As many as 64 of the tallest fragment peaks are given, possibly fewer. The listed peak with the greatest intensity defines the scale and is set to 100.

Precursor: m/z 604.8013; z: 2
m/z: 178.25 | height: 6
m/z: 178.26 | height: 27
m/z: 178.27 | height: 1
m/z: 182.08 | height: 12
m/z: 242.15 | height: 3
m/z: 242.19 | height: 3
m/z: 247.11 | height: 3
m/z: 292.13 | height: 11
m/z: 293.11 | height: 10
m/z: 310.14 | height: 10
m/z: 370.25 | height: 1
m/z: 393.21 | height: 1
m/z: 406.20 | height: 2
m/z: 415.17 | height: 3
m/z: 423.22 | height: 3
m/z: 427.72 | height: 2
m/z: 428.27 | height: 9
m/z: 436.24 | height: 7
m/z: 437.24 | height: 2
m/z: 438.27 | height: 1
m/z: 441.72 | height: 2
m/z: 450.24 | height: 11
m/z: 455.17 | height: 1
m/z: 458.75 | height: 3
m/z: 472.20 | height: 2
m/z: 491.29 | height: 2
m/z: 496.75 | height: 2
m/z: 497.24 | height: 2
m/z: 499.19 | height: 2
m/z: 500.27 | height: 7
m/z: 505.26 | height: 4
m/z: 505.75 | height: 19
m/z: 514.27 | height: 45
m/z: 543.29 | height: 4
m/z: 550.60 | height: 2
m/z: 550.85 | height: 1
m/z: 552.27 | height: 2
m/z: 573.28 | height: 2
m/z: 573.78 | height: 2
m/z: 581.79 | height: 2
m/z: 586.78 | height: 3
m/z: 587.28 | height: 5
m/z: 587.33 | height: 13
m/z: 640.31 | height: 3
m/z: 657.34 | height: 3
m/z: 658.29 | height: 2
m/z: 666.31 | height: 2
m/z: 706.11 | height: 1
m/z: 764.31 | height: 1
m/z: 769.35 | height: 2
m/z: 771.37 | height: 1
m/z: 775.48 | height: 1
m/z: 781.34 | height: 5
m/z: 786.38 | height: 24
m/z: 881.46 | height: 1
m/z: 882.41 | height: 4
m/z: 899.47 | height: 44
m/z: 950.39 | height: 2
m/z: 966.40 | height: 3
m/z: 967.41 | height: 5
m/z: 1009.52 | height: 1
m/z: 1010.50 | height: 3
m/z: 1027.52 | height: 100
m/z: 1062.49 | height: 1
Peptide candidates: {"KLWDNELQY": "99%"}
Chemical formula: C56H81N13O17; Calculated monoisotopic mass: 1207.5873 Da; Share of listed intensity explained: 75%; Bonds covered: 7 of 8; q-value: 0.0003; Observed mass: 1207.588 Da; Residues whose order the peaks leave open: K1-L2
Peak assignments:
182.08 → y1+
310.14 → y2+
423.22 → y3+
552.27 → y4+
666.31 → y5+
781.34 → y6+
967.41 → y7+
242.19 → b2+
428.27 → b3+
543.29 → b4+
657.34 → b5+
786.38 → b6+
899.47 → b7+
450.24 → b7++
1027.52 → b8+
514.27 → b8++
292.13 → y2-H2O+
293.11 → y2-NH3+
406.20 → y3-NH3+
764.31 → y6-NH3+
950.39 → y7-NH3+
1062.49 → y8-H2O+
640.31 → b5-NH3+
769.35 → b6-NH3+
881.46 → b7-H2O+
441.72 → b7-NH3++
1009.52 → b8-H2O+
1010.50 → b8-NH3+
505.26 → b8-H2O++
505.75 → b8-NH3++
242.15 → internal LQ
472.20 → internal DNEL

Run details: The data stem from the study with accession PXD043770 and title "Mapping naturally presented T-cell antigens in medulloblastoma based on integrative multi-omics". The sample material stems from Homo sapiens. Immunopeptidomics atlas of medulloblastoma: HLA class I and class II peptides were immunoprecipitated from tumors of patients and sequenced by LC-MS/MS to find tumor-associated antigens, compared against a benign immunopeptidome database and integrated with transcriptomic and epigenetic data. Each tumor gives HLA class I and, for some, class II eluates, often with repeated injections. The sample: material: brain tumor tissue; clinical group: medulloblastoma; extract: HLA class I immunoprecipitation (W6/32). No enzymatic digestion preceded the measurement of these peptides. Data were collected with CID fragmentation on Orbitrap Fusion Lumos.